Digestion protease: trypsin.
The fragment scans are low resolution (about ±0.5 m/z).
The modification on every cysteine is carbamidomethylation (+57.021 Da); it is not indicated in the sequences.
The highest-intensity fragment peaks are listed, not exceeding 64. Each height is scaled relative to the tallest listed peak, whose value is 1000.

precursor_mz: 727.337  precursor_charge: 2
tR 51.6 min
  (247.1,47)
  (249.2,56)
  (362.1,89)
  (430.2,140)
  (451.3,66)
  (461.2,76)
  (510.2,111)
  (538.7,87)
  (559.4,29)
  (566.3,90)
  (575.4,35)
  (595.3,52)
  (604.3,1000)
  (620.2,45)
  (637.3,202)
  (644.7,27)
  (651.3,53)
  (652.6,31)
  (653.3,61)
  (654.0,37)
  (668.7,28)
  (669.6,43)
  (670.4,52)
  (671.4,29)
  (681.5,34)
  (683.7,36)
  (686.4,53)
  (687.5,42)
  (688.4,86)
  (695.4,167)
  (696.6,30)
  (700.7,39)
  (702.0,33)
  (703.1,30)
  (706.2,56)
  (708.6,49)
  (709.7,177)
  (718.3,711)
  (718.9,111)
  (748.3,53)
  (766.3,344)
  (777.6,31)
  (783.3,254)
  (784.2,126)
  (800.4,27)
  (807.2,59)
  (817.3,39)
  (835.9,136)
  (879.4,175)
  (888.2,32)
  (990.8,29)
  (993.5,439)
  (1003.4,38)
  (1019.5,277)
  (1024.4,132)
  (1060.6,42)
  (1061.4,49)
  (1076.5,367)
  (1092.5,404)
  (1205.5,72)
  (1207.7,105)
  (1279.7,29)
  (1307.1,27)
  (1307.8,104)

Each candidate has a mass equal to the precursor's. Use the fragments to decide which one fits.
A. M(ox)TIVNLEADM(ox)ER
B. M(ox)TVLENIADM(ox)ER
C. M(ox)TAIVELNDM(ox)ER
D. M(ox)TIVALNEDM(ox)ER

Option: A; peptide: M(ox)TIVNLEADM(ox)ER. The b and y ions that match come to 19 for A, 13 for B, 10 for C and 14 for D.

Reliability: 99%
Annotation: b_2 249.2, b_3 362.1, y_3 451.3, b_4 461.2, y_4 566.3, b_5 575.4, y_5-NH3 620.2, y_5 637.3, y_11 2+ 654.0, b_6-H2O 670.4, b_6 688.4, precursor-H2O 2+ 718.3, y_6-H2O 748.3, y_6 766.3, b_7-NH3 800.4, b_7 817.3, y_7 879.4, y_8 993.5, b_9 1003.4, y_9 1092.5, y_10 1205.5, b_11 1279.7